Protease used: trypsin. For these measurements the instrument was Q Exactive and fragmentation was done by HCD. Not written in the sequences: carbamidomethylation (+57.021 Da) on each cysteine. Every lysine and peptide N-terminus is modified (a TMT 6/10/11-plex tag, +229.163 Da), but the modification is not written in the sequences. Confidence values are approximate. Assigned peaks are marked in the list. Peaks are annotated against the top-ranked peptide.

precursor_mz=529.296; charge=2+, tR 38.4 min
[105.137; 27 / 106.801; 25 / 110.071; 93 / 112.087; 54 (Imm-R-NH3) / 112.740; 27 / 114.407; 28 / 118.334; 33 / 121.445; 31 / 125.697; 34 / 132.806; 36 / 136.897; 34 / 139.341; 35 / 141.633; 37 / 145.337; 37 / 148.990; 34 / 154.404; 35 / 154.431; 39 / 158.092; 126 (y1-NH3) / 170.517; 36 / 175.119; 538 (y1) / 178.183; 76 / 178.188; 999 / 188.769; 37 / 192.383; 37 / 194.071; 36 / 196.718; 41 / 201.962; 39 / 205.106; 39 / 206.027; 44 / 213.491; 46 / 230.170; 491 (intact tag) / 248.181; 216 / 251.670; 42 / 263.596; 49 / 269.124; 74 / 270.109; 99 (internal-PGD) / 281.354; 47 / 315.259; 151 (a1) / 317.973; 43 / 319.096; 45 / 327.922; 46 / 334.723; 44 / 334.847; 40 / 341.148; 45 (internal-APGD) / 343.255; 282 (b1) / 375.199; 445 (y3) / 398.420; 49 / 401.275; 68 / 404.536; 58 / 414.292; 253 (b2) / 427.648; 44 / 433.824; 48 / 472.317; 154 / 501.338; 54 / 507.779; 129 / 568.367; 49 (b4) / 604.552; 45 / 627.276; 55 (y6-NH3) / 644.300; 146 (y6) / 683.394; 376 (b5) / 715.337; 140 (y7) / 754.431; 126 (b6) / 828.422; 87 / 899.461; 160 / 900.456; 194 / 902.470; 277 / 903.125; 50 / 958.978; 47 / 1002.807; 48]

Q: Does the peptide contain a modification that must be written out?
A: No modifications to list.

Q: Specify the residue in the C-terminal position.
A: Arginine [R].

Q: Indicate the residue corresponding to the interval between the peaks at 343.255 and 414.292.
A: That is a gap of 71.037, so it matches alanine (A) (residue mass 71.037).

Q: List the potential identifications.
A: IAPGDAER (firm)

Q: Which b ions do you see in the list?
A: b1, b2, b4, b5 and b6.

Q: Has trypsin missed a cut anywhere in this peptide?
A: None.